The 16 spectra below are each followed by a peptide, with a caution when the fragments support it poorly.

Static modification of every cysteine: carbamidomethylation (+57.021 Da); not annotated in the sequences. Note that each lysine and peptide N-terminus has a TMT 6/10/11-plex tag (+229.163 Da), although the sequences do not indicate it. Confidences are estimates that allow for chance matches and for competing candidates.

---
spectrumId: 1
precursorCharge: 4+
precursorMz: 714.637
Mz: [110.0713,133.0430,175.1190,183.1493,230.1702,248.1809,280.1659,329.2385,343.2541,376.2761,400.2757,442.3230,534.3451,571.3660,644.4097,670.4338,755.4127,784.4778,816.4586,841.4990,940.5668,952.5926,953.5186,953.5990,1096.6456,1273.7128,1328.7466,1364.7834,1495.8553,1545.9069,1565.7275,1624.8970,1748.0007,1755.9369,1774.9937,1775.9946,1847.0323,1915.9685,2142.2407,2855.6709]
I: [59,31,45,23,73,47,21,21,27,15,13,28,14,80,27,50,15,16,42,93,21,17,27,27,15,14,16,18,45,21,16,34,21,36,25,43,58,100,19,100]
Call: IVEVNGVCMEGKQHGDVVSAIR
Match probability: 0.99
Mods: only the fixed ones
Share of listed intensity explained: 59%
Fragment matches: imm H (110.0713), imm C(cam) (133.0430), y1 (175.1190), whole tag (230.1702), b1 (343.2541), b2 (442.3230), b3 (571.3660), y6 (644.4097), b4 (670.4338), b5 (784.4778), y8 (816.4586), b6 (841.4990), b7 (940.5668), y9 (953.5186), y12 (1495.8553), y13 (1624.8970), y14 (1755.9369), y15 (1915.9685)

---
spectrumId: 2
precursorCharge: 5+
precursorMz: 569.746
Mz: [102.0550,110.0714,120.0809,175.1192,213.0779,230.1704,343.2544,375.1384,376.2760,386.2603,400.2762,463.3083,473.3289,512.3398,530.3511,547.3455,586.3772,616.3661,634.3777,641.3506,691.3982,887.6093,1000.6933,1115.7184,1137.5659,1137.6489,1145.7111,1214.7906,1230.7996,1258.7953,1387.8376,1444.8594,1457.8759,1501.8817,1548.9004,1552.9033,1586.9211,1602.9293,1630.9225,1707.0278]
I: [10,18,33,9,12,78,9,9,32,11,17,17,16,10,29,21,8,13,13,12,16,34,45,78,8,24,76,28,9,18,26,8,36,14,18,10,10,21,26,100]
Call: IGFSGPKLEGGEVDLKGPK
Match probability: 0.99
Mods: only the fixed ones
Share of listed intensity explained: 75%
Fragment matches: imm E (102.0550), imm F (120.0809), whole tag (230.1704), b1 (343.2544), y1 (376.2760), b2 (400.2762), y2 (473.3289), y3-H2O (512.3398), y3 (530.3511), b3 (547.3455), internal-DLK (586.3772), b4-H2O (616.3661), b4 (634.3777), b5 (691.3982), y4 (887.6093), y5 (1000.6933), y6 (1115.7184), b7 (1145.7111), y7 (1214.7906), a8 (1230.7996), b8 (1258.7953), b9 (1387.8376), b10 (1444.8594), y10 (1457.8759), b11 (1501.8817), y11 (1586.9211), a12 (1602.9293), b12 (1630.9225)

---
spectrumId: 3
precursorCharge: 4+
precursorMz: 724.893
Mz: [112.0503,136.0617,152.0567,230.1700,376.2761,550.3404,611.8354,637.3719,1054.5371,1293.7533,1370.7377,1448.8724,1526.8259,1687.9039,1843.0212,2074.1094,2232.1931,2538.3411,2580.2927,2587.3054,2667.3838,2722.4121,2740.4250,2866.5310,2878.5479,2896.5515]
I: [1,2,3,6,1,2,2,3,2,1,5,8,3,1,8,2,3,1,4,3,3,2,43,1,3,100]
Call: EATKGFYDKDSSGWSSSK
Match probability: 0.90
Mods: only the fixed ones
Share of listed intensity explained: 62%
Fragment matches: whole tag (230.1700), y1 (376.2761), y3 (550.3404), y4 (637.3719), y8 (1054.5371), b8 (1370.7377), y10 (1526.8259), b10 (1843.0212), b13 (2074.1094), y17 (2538.3411), prec (2896.5515)

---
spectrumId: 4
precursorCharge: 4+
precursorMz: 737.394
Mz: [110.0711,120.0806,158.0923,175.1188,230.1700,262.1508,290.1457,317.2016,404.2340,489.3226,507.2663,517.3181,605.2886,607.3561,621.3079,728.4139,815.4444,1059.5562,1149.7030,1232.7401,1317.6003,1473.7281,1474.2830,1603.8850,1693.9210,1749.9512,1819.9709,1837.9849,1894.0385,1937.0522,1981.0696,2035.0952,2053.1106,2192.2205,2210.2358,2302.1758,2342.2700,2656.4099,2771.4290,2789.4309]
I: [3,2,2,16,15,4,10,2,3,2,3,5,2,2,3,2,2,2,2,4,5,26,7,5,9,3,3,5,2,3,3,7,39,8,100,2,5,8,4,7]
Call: LVSDGNINSDRIQEKVDSIDDR
Match probability: 0.60
Close rivals: other (0.40)
Fragment matches: y1-NH3 (158.0923), y1 (175.1188), whole tag (230.1700), y2 (290.1457), y5 (605.2886), b6 (815.4444), b17 (2342.2700)

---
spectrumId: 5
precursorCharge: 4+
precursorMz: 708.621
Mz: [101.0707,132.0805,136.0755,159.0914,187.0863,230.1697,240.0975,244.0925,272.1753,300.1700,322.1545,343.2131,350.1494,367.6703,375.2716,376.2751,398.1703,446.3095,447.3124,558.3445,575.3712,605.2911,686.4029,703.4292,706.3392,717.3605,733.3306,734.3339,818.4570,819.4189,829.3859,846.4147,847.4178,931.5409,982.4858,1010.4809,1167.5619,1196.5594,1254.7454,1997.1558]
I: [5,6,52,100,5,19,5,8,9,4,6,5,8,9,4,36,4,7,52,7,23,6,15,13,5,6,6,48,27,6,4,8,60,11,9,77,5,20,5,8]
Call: AEAESWYQTKYEELQITAGR
Match probability: 0.60
Close rivals: other (0.40)
Fragment matches: imm Q (101.0707), imm Y (136.0755), imm W (159.0914), whole tag (230.1697), b5 (717.3605)

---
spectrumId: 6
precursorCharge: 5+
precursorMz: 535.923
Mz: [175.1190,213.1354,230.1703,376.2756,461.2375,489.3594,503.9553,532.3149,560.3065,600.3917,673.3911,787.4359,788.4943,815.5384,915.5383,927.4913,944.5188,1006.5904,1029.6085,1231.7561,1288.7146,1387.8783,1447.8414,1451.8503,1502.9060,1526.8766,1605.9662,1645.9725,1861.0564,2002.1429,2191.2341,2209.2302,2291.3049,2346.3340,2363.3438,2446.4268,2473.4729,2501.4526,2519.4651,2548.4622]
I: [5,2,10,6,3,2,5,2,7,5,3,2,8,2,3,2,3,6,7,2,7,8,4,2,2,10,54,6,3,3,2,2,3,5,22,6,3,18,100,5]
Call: VKETQEDKLEGGAAKR
Match probability: 0.90
Mods: only the fixed ones
Share of listed intensity explained: 15%
Fragment matches: y1 (175.1190), whole tag (230.1703), y6 (788.4943), b3 (815.5384), b7 (1288.7146), y9 (1387.8783), y10 (1502.9060), b8 (1645.9725), y13 (1861.0564), b12 (2002.1429)

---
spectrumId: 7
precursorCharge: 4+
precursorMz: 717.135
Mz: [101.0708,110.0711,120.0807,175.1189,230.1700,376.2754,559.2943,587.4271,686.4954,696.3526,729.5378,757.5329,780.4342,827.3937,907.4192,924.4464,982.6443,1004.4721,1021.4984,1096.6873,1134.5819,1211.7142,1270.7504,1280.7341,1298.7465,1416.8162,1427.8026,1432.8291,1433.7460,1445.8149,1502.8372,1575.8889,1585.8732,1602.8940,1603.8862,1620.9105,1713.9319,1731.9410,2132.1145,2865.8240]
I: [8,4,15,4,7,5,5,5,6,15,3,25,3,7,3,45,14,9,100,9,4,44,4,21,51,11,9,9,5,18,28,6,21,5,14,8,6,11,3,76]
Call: KVAPQNDSFGTQLPPMHQQQR
Match probability: 0.99
Mods: only the fixed ones
Share of listed intensity explained: 81%
Fragment matches: imm Q (101.0708), imm H (110.0711), imm F (120.0807), y1 (175.1189), whole tag (230.1700), y4 (559.2943), b1 (587.4271), b2 (686.4954), y5 (696.3526), a3 (729.5378), b3 (757.5329), y6 (827.3937), y7-NH3 (907.4192), y7 (924.4464), b5 (982.6443), y8-NH3 (1004.4721), y8 (1021.4984), b6 (1096.6873), y9 (1134.5819), b7 (1211.7142), a8 (1270.7504), b8-H2O (1280.7341), b8 (1298.7465), b9-H2O (1427.8026), b9 (1445.8149), b10 (1502.8372), a11 (1575.8889), b11-H2O (1585.8732), b11 (1603.8862), b12-H2O (1713.9319), b12 (1731.9410)

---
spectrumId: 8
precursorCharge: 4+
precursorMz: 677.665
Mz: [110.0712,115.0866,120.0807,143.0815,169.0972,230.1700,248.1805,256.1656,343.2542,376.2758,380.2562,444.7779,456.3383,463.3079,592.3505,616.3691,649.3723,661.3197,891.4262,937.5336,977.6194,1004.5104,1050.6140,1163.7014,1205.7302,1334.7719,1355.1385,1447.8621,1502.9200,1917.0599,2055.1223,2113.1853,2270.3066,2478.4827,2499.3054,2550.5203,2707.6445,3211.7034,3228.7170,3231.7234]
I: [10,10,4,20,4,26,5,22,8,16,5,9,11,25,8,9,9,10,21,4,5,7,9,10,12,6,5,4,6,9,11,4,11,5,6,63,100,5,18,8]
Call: INKYLDEIVKEVEAK
Match probability: 0.90
Mods: only the fixed ones
Share of listed intensity explained: 34%
Fragment matches: whole tag (230.1700), b1 (343.2542), y1 (376.2758), b4 (977.6194), b6 (1205.7302), b7 (1334.7719), b8 (1447.8621), y9 (1502.9200), prec (2707.6445)

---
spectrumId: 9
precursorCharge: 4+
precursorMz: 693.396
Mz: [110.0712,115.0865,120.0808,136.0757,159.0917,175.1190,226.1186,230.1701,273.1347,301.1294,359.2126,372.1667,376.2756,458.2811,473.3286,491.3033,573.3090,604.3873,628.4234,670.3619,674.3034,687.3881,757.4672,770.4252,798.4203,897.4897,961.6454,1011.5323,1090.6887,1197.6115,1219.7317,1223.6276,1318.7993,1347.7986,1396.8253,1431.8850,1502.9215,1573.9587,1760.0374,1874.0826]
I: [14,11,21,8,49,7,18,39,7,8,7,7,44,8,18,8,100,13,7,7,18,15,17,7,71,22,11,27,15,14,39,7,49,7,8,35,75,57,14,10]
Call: EVDPQVNWAALVEEKLDK
Match probability: 0.99
Mods: only the fixed ones
Share of listed intensity explained: 83%
Fragment matches: imm W (159.0917), internal-PQ (226.1186), whole tag (230.1701), internal-NW-CO (273.1347), internal-NW (301.1294), b1 (359.2126), internal-NWA (372.1667), y1 (376.2756), b2 (458.2811), y2 (491.3033), b3 (573.3090), y3 (604.3873), b4 (670.3619), a5 (770.4252), b5 (798.4203), b6 (897.4897), y4 (961.6454), b7 (1011.5323), y5 (1090.6887), b8 (1197.6115), y6 (1219.7317), y7 (1318.7993), y8 (1431.8850), y9 (1502.9215), y10 (1573.9587), y11 (1760.0374), y12 (1874.0826)

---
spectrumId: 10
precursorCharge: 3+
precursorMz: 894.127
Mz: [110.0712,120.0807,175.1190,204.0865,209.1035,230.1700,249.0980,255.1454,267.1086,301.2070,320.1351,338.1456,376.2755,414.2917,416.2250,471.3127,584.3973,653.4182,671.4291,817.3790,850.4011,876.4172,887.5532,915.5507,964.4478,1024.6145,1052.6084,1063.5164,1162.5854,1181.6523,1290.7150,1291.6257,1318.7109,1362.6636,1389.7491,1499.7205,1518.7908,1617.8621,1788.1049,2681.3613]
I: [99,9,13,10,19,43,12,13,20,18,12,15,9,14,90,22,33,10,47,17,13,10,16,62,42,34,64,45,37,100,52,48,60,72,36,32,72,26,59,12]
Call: ALGISPFHEHAEVVFTANDSGPR
Match probability: 0.99
Mods: only the fixed ones
Share of listed intensity explained: 92%
Fragment matches: imm H (110.0712), imm F (120.0807), y1 (175.1190), internal-HA (209.1035), whole tag (230.1700), internal-HE-H2O (249.0980), y2-NH3 (255.1454), internal-HE (267.1086), b1 (301.2070), internal-EHA-H2O (320.1351), internal-EHA (338.1456), b2 (414.2917), y4 (416.2250), b3 (471.3127), b4 (584.3973), b5-H2O (653.4182), b5 (671.4291), y8 (817.3790), a7 (887.5532), b7 (915.5507), y9 (964.4478), a8 (1024.6145), b8 (1052.6084), y10 (1063.5164), y11 (1162.5854), b9 (1181.6523), a10 (1290.7150), y12 (1291.6257), b10 (1318.7109), y13 (1362.6636), b11 (1389.7491), y14 (1499.7205), b12 (1518.7908), b13 (1617.8621)

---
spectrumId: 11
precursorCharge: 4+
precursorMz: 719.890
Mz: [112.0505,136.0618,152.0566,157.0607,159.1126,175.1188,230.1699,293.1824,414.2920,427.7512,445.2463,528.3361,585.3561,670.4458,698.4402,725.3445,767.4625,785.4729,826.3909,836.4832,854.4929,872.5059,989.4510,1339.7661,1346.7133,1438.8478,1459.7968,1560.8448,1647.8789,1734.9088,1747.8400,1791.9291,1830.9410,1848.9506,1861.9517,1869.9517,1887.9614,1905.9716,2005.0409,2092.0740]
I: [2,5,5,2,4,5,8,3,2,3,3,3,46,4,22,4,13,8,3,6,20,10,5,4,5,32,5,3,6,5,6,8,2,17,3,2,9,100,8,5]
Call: AIGGGLSSVGGGSSTIKYTTTSSSSR
Match probability: 0.99
Mods: only the fixed ones
Share of listed intensity explained: 80%
Fragment matches: y1 (175.1188), whole tag (230.1699), b2 (414.2920), b4 (528.3361), b5 (585.3561), a6 (670.4458), b6 (698.4402), y7 (725.3445), b7-H2O (767.4625), b7 (785.4729), y8 (826.3909), b8-H2O (854.4929), b8 (872.5059), y9 (989.4510), y10 (1346.7133), y11 (1459.7968), y12 (1560.8448), y13 (1647.8789), y14 (1734.9088), y15 (1791.9291), y16-H2O (1830.9410), y16 (1848.9506), y17-H2O (1887.9614), y17 (1905.9716), y18 (2005.0409), y19 (2092.0740)

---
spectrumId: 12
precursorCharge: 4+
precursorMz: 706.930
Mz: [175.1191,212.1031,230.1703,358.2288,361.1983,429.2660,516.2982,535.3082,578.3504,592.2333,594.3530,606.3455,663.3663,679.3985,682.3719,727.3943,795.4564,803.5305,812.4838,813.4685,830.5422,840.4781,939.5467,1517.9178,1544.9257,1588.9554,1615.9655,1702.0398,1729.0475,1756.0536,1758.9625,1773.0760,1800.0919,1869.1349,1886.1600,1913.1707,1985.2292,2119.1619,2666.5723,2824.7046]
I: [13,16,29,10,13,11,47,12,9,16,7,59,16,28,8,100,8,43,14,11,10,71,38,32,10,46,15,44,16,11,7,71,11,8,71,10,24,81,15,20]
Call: QASPNIVIALAGNKADLASKR
Match probability: 0.99
Mods: only the fixed ones
Share of listed intensity explained: 67%
Fragment matches: y1 (175.1191), internal-PN (212.1031), whole tag (230.1703), b1 (358.2288), b2 (429.2660), b3 (516.2982), b5 (727.3943), y5 (803.5305), a6 (812.4838), b6 (840.4781), b7 (939.5467), y10 (1517.9178), y11 (1588.9554), y12 (1702.0398), y13-NH3 (1756.0536), y13 (1773.0760), y14-NH3 (1869.1349), y14 (1886.1600), y15 (1985.2292), prec (2824.7046)

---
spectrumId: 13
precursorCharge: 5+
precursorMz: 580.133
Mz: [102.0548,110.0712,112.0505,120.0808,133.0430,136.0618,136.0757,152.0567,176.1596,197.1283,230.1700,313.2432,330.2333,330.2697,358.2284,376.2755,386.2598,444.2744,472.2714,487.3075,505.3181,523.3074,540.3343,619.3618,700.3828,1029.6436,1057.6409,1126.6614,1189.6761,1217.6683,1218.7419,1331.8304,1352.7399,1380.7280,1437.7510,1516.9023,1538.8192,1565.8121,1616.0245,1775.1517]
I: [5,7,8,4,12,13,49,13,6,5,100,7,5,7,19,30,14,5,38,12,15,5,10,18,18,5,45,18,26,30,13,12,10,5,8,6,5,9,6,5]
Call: QNLDKCYGQIKELNEK
Match probability: 0.99
Mods: only the fixed ones
Share of listed intensity explained: 79%
Fragment matches: imm E (102.0548), imm C(cam) (133.0430), imm Y (136.0757), whole tag (230.1700), a1 (330.2333), b1 (358.2284), y1 (376.2755), a2 (444.2744), b2 (472.2714), y2-H2O (487.3075), y2 (505.3181), y3 (619.3618), b4 (700.3828), a5 (1029.6436), b5 (1057.6409), a6 (1189.6761), b6 (1217.6683), y6 (1218.7419), y7 (1331.8304), a7 (1352.7399), b7 (1380.7280), b8 (1437.7510), y9 (1516.9023), b9 (1565.8121)

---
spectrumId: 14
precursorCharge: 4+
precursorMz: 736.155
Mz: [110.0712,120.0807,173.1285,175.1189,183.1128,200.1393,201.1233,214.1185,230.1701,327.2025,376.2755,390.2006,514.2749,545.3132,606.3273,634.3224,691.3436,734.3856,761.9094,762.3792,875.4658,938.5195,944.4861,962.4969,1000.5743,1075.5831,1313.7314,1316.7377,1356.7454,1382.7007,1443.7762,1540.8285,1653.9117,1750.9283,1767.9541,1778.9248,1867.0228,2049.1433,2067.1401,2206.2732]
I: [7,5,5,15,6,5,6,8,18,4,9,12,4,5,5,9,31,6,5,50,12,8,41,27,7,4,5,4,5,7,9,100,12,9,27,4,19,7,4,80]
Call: CPFGALSIVNLPSNLEKETTHR
Match probability: 0.99
Mods: only the fixed ones
Share of listed intensity explained: 79%
Fragment matches: imm H (110.0712), imm F (120.0807), internal-LS-CO (173.1285), y1 (175.1189), internal-LS-H2O (183.1128), internal-LS (201.1233), internal-VN (214.1185), whole tag (230.1701), internal-IVN (327.2025), b1 (390.2006), y4 (514.2749), a3 (606.3273), b3 (634.3224), b4 (691.3436), a5 (734.3856), y11-H2O++ (761.9094), b5 (762.3792), b6 (875.4658), b7-H2O (944.4861), b7 (962.4969), y6 (1000.5743), b8 (1075.5831), y9 (1356.7454), y10 (1443.7762), y11 (1540.8285), y12 (1653.9117), y13-NH3 (1750.9283), y13 (1767.9541), y14 (1867.0228), y16-H2O (2049.1433), y16 (2067.1401)

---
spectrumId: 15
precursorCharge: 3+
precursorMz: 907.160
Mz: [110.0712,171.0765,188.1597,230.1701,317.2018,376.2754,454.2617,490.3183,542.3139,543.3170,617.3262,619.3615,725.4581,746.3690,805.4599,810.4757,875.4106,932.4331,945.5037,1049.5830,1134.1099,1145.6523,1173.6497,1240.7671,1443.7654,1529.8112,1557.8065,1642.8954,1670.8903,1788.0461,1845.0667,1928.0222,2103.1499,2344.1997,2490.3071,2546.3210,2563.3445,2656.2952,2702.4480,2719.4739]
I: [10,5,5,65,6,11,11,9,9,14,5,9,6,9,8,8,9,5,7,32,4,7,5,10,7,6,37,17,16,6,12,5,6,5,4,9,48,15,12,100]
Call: SHYEEGPGKNLPFSVENK
Match probability: 0.99
Mods: only the fixed ones
Share of listed intensity explained: 70%
Fragment matches: imm H (110.0712), whole tag (230.1701), b1 (317.2018), y1 (376.2754), b2 (454.2617), y2 (490.3183), b3 (617.3262), y3 (619.3615), b4 (746.3690), y5 (805.4599), b5 (875.4106), b6 (932.4331), y7 (1049.5830), b9 (1443.7654), a10 (1529.8112), b10 (1557.8065), a11 (1642.8954), b11 (1670.8903), y12 (1788.0461), y13 (1845.0667), y15 (2103.1499), b17 (2344.1997), prec (2719.4739)

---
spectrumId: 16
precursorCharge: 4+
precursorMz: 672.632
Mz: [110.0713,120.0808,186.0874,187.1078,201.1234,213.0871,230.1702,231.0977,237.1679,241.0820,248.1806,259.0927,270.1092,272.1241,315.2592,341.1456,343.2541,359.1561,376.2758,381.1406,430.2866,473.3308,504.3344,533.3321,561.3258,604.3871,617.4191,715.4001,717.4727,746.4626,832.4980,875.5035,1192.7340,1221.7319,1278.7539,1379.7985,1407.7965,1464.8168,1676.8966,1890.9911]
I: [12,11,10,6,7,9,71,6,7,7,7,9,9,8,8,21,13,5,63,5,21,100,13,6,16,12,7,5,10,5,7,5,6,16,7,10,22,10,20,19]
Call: ISMPGFKGEGPDVDVNLPK
Match probability: 0.90
Mods: only the fixed ones
Share of listed intensity explained: 59%
Fragment matches: imm F (120.0808), internal-PD (213.0871), whole tag (230.1702), y2++ (237.1679), internal-GPD (270.1092), a1 (315.2592), internal-GEGP (341.1456), b1 (343.2541), y1 (376.2758), b2 (430.2866), y2 (473.3308), a3 (533.3321), b3 (561.3258), b5 (715.4001)

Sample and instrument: In terms of species, the sample is from Homo sapiens. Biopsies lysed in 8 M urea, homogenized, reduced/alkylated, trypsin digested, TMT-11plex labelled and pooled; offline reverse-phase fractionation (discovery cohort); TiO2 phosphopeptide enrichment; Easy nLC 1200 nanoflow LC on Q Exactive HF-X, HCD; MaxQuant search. Proteolysis was carried out with trypsin. The data come from Q Exactive HF-X. Fragments with a clear isotope pattern were recalculated as singly charged ions.